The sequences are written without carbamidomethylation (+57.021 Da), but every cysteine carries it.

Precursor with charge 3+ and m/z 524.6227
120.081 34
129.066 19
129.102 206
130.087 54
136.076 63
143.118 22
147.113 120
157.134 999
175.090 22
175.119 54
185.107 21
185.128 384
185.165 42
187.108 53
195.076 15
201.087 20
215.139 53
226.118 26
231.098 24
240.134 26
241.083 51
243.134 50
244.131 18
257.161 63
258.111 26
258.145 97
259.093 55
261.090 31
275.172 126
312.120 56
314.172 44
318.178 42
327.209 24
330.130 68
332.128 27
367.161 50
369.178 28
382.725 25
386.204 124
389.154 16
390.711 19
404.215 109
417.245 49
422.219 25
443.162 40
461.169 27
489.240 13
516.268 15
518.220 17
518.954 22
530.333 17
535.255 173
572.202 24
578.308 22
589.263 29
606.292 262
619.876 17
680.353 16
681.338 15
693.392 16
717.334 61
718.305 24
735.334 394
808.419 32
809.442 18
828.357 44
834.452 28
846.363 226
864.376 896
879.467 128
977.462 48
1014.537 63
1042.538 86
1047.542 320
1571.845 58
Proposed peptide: VLK[Methyl]SHGQDYLVGNK
Match confidence: less likely, 35%
Not ruled out: none close
Observed mass: 1570.846 Da
Fragment assignments: 147.113: y1 | 318.178: y3 | 417.245: y4 | 530.333: y5 | 693.392: y6 | 808.419: y7 | 680.353: y12++ | 382.725: b7++ | 879.467: b8 | 1042.538: b9 | 578.308: b10++ | 129.102: y1-H2O | 130.087: y1-NH3 | 244.131: y2-NH3 | 185.165: a2 | 1014.537: a9 | 1571.845: precursor | 136.076: imm. Y

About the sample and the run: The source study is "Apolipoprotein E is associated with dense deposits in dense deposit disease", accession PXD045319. Derived from Homo sapiens. The sample: material: laser-microdissected glomeruli (FFPE kidney biopsy). Protease: trypsin.